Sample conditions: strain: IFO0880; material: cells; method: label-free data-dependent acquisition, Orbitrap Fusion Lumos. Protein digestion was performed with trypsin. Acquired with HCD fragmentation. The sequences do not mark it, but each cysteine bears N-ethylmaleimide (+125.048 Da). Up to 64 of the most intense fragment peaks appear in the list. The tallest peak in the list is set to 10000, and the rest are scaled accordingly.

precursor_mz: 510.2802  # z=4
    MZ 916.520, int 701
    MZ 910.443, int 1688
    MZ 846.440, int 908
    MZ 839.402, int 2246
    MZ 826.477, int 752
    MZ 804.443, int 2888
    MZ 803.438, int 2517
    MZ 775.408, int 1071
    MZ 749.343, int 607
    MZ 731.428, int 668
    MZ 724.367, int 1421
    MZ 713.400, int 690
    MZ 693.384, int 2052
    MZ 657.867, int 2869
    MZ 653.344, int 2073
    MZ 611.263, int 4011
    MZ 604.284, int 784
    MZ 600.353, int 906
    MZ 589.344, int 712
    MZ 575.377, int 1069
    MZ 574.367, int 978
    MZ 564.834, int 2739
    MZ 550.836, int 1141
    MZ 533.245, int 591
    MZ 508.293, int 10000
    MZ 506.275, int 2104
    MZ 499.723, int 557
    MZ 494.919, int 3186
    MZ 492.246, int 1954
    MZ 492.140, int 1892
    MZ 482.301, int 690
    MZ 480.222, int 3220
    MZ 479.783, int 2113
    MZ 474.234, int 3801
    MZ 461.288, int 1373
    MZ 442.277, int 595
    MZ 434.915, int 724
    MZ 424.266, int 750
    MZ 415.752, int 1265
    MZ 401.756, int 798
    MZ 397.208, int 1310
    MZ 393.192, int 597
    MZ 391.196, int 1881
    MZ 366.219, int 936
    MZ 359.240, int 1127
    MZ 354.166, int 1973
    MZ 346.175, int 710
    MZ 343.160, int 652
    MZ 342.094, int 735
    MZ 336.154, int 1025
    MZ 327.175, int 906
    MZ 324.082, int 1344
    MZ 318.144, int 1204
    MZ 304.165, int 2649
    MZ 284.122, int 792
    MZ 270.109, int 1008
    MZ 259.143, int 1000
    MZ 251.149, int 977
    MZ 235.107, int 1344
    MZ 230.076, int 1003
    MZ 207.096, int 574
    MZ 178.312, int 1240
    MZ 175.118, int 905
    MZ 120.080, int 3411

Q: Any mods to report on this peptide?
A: Yes; oxidation on M16.

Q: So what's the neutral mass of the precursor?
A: With 1.00728 as the proton mass, (m/z − 1.00728) × 4 = 2037.092 Da.

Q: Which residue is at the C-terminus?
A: Arginine, i.e. R.

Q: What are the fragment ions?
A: 120.080 (imm(F)) | 175.118 (y1) | 327.175 (y5++) | 359.240 (y3) | 366.219 (b7++) | 415.752 (b8++) | 424.266 (RPIG internal) | 442.277 (y4-CH4SO) | 479.783 (b9++) | 506.275 (y4) | 508.293 (b10++) | 564.834 (b11++) | 589.344 (y5-CH4SO) | 600.353 (b12++) | 653.344 (y5) | 657.867 (b13++) | 693.384 (b14++) | 731.428 (b7) | 775.408 (y7-CH4SO) | 839.402 (y7) | 846.440 (y8-CH4SO) | 910.443 (y8)

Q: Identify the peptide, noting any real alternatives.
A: HRPIGIGVQGLADAFM[Oxidation]ALR
Match probability: 0.99

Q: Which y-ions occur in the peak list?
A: y1, y3, y4, y5, y7 and y8.

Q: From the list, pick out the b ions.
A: b7, b8, b9, b10, b11, b12, b13 and b14.

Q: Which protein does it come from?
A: Ribonucleoside-diphosphate reductase (Rt10032_c14g5229, A0A511KLG3, Rhodotorula toruloides), residues 503 to 521; number of other genes with the same peptide: 3.

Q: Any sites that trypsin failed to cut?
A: It has none.